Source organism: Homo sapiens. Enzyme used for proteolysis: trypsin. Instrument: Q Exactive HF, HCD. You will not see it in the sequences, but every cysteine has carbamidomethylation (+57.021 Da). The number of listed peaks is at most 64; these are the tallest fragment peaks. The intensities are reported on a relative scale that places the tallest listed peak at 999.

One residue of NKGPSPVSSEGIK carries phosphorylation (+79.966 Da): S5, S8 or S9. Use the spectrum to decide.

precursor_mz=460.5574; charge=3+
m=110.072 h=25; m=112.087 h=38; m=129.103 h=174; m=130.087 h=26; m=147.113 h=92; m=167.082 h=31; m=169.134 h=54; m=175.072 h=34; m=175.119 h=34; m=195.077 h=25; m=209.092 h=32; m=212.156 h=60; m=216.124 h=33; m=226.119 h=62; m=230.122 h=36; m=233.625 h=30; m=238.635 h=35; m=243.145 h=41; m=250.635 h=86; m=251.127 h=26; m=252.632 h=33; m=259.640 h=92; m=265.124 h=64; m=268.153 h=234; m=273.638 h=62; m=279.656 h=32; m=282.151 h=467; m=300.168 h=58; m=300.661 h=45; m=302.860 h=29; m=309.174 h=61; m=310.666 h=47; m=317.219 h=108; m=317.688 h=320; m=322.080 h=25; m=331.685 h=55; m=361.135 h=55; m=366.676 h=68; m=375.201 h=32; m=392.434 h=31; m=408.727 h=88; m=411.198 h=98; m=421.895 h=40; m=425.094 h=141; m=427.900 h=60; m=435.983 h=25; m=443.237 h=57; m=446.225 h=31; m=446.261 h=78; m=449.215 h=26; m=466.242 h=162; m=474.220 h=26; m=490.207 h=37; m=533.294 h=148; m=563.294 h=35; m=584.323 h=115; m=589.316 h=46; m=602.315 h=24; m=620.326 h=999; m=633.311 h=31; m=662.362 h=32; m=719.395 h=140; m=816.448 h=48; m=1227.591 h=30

The observation of y8++ at 408.727, y6+ at 620.326 and y7+ at 719.395 is consistent with S5 and inconsistent with S8. Placement on S5 fits y5+ at 533.294, y6+ at 620.326 and y7+ at 719.395; placement on S9 does not. So it is S5: NKGPS[+79.9663]PVSSEGIK.

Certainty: 99%
Peak labels:
| m/z | ion |
|---|---|
| 129.103 | y1-H2O+ |
| 130.087 | y1-NH3+ |
| 147.113 | y1+ |
| 175.072 | SS internal |
| 226.119 | b2-NH3+ |
| 233.625 | b5-H3PO4++ |
| 243.145 | b2+ |
| 300.168 | b3+ |
| 310.666 | y6++ |
| 317.219 | y3+ |
| 322.080 | GPS[+79.9663] internal |
| 331.685 | b7-H3PO4++ |
| 361.135 | SSEG internal |
| 375.201 | b8-H3PO4++ |
| 408.727 | y8++ |
| 427.900 | parent-H3PO4+++ |
| 443.237 | y9-H3PO4++ |
| 446.261 | y4+ |
| 466.242 | b5-H3PO4+ |
| 533.294 | y5+ |
| 563.294 | b6-H3PO4+ |
| 584.323 | y12-H3PO4++ |
| 602.315 | y6-H2O+ |
| 620.326 | y6+ |
| 633.311 | y12++ |
| 662.362 | b7-H3PO4+ |
| 719.395 | y7+ |
| 816.448 | y8+ |